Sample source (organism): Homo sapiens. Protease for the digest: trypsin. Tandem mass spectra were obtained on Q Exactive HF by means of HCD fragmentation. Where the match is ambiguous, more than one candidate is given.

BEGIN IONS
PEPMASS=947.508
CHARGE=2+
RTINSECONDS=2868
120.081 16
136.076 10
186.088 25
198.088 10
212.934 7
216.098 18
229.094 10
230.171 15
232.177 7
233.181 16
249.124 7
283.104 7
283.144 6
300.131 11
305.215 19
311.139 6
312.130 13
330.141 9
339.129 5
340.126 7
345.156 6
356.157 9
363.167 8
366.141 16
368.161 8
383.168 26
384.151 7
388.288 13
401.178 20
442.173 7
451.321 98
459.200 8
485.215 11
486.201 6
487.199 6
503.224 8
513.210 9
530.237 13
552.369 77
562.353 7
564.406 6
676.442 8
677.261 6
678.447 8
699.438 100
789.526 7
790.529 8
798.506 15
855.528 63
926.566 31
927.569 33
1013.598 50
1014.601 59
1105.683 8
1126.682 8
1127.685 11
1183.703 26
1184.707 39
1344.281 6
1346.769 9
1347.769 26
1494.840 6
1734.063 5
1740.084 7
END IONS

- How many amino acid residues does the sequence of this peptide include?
  The peptide is 15 residues long.

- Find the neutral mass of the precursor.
  Neutral mass = 2 × (m/z − 1.00728) = 1893.001 Da.

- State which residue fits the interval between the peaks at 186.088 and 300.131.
  The step is 114.043; asparagine (N) has residue mass 114.043 and matches it.

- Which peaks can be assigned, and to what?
  - y1, 451.321
- y2, 552.369
- y3, 699.438
- y4, 798.506
- y5, 855.528
- y6, 926.566
- y7, 1013.598
- y8, 1126.682
- y9, 1183.703
- y10, 1346.769
- b2, 186.088
- b3, 300.131
- b4, 401.178
- b3-NH3, 283.104
- b4-H2O, 383.168
- b4-NH3, 384.151
- b5-H2O, 530.237
- int NT-H2O, 198.088
- int NT, 216.098
- int NN, 229.094
- int TF, 249.124
- int FY-CO, 283.144
- int FY, 311.139
- int NNT-H2O, 312.130
- int NNT, 330.141
- int NTF-H2O, 345.156
- int NTF, 363.167
- int FYG, 368.161
- immonium F, 120.081
- immonium Y, 136.076
- intact tag, 305.215
- y6 13C, 927.569
- y7 13C, 1014.601

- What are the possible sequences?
  ANNTFYGLSAGVFTK[+304.2071]
Certainty: high
Lower-ranked matches: none in contention

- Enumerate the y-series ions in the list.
  y1, y2, y3, y4, y5, y6, y7, y8, y9 and y10.

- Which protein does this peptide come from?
  Aldehyde dehydrogenase 1A1 (ALDH1A1, P00352), residues 421 to 435.

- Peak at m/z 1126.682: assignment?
  The m/z 1126.682 peak is y8, meaning the last 8 residues (LSAGVFTK), charge 1+.